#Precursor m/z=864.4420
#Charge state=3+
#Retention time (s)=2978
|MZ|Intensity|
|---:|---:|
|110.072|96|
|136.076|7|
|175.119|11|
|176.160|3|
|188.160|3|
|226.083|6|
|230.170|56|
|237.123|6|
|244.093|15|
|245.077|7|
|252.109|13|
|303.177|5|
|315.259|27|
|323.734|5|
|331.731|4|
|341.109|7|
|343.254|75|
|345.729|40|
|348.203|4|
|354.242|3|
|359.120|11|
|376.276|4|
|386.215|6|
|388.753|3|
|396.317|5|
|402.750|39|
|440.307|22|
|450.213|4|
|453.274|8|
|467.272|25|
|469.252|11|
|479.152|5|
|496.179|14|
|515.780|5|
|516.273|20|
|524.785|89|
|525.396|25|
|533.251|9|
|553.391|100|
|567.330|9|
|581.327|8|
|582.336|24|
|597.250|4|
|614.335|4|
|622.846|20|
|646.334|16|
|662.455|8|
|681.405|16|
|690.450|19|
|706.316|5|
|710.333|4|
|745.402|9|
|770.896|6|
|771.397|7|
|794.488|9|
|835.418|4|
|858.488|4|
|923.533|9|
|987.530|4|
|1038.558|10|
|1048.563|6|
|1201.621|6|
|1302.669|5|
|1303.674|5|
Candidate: [TMT6plex]-IPIHNEDITYDELVLM[Oxidation]M[Oxidation]QR (confidence 99%)
PTMs: a TMT 6/10/11-plex tag on the N-terminus, oxidation on M16 and oxidation on M17 | Monoisotopic mass: 2590.2974 Da | Precursor mass error: +2.6 ppm | Bond coverage: 15 of 18 | Protein: TFG protein (Tfg, Q9Z1A1) | Position in protein: 24-42 | Taxon: Mus musculus | Observed mass: 2590.304 Da | Residues the ladder does not order: T9-D11, L13-V14
Identified fragments: Imm-H (110.072), Imm-Y (136.076), y1 (175.119), internal NE-H2O (226.083), intact tag (230.170), internal NE (244.093), internal ED (245.077), internal HN (252.109), y2 (303.177), a1 (315.259), internal NED-H2O (341.109), b1 (343.254), b4 2+ (345.729), internal PIH (348.203), internal NED (359.120), y3-CH4SO (386.215), b5 2+ (402.750), b2 (440.307), y3 (450.213), b6 2+ (467.272), internal HNED (496.179), b7-H2O 2+ (515.780), b7-NH3 2+ (516.273), b7 2+ (524.785), a3 (525.396), y4-CH4SO (533.251), b3 (553.391), b8 2+ (581.327), y4 (597.250), b9-H2O 2+ (622.846), y5-CH4SO (646.334), a4 (662.455), b4 (690.450), internal PIHNED (706.316), y5 (710.333), y6-CH4SO (745.402), b11 2+ (770.896), b11 2+ isotope (771.397), b12 2+ (835.418), y7-CH4SO (858.488), y8-CH4SO (987.530), b7 (1048.563)

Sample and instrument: Sample from Mus musculus. Proteins were proteolysed with trypsin. How were the spectra acquired? On Q Exactive, using HCD.